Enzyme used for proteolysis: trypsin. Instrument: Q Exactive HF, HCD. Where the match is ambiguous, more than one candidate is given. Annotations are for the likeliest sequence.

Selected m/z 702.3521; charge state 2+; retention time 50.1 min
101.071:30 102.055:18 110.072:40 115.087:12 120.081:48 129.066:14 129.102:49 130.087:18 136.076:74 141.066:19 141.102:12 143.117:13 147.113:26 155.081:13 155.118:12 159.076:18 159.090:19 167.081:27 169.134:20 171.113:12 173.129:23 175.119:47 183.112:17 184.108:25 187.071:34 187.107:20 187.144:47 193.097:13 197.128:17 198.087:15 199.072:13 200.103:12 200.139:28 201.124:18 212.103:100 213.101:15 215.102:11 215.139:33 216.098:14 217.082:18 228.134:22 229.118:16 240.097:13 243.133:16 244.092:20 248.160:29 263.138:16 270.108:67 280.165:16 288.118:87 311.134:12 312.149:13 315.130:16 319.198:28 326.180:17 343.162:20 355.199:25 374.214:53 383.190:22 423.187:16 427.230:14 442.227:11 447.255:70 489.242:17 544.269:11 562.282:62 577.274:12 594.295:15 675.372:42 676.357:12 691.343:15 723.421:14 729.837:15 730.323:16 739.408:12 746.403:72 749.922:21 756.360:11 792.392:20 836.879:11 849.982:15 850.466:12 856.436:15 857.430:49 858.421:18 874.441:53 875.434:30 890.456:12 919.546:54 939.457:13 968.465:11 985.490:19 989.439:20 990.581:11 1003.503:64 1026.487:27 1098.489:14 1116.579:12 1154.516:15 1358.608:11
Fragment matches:
b3: 288.118
y8: 746.403
y5: 447.255
b3-H2O: 270.108
y10: 1003.503
y6: 562.282
y9-NH3: 857.430
y1-H2O: 129.102
y7: 675.372
b2: 187.071
Imm-Q: 101.071
y2: 248.160
y3: 319.198
y1: 147.113
b4-H2O: 383.190
DGA internal: 244.092
y10-H2O: 985.490
a2: 159.076
y1-NH3: 130.087
Imm-E: 102.055
DGAA internal: 315.130
GAA internal: 200.103
y11: 1116.579
y6-H2O: 544.269
LEQA internal: 442.227
Potential peptides: {"ADTLEQAIDGAATK": "99%"}
PTMs: none; Molecular formula: C58H98N16O24; Theoretical neutral mass: 1402.6940 Da; Share of listed intensity explained: 36%; Backbone bonds with an ion: 10 of 13; Observed mass: 1402.690 Da; Residues whose order the peaks leave open: A1-D2, E5-Q6, G10-A11